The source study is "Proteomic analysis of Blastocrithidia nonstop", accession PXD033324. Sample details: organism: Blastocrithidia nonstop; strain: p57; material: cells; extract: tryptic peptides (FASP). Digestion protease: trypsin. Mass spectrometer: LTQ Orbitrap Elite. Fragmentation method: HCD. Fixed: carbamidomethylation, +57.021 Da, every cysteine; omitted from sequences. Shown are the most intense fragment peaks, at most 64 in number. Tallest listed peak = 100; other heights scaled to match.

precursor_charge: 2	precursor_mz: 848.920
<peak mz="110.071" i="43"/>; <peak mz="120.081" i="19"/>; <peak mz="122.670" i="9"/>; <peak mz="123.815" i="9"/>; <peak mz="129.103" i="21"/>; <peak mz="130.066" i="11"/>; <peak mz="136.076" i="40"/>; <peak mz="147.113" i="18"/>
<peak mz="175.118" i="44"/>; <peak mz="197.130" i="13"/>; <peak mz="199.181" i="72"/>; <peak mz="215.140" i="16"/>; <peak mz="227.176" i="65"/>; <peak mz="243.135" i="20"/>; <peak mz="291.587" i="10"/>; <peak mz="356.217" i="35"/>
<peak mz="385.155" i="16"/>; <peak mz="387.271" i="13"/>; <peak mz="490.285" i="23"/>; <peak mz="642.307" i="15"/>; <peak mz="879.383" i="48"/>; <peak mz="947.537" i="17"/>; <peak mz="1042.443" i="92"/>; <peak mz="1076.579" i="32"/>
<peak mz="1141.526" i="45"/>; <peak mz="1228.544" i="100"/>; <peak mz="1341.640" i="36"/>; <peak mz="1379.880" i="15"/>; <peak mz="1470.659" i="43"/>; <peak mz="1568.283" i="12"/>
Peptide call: LLELSVYNCDLAMR
Confidence in the match: 99%
Modified residues: only the fixed ones; Molecular formula: C73H121N19O23S2; Explained intensity: 71%; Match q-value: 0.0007
Annotated peaks:
<peak mz="110.071" i="43"/> <unknown>; <peak mz="120.081" i="19"/> <unknown>; <peak mz="122.670" i="9"/> <unknown>; <peak mz="123.815" i="9"/> <unknown>; <peak mz="129.103" i="21"/> <unknown>; <peak mz="130.066" i="11"/> <unknown>; <peak mz="136.076" i="40"/> <immonium Y>; <peak mz="147.113" i="18"/> <unknown>
<peak mz="175.118" i="44"/> <y(1)+>; <peak mz="197.130" i="13"/> <unknown>; <peak mz="199.181" i="72"/> <a(2)+>; <peak mz="215.140" i="16"/> <internal LE-CO>; <peak mz="227.176" i="65"/> <b(2)+>; <peak mz="243.135" i="20"/> <internal LE>; <peak mz="291.587" i="10"/> <unknown>; <peak mz="356.217" i="35"/> <b(3)+>
<peak mz="385.155" i="16"/> <unknown>; <peak mz="387.271" i="13"/> <unknown>; <peak mz="490.285" i="23"/> <y(4)+>; <peak mz="642.307" i="15"/> <unknown>; <peak mz="879.383" i="48"/> <y(7)+>; <peak mz="947.537" i="17"/> <unknown>; <peak mz="1042.443" i="92"/> <y(8)+>; <peak mz="1076.579" i="32"/> <unknown>
<peak mz="1141.526" i="45"/> <y(9)+>; <peak mz="1228.544" i="100"/> <y(10)+>; <peak mz="1341.640" i="36"/> <y(11)+>; <peak mz="1379.880" i="15"/> <unknown>; <peak mz="1470.659" i="43"/> <y(12)+>; <peak mz="1568.283" i="12"/> <unknown>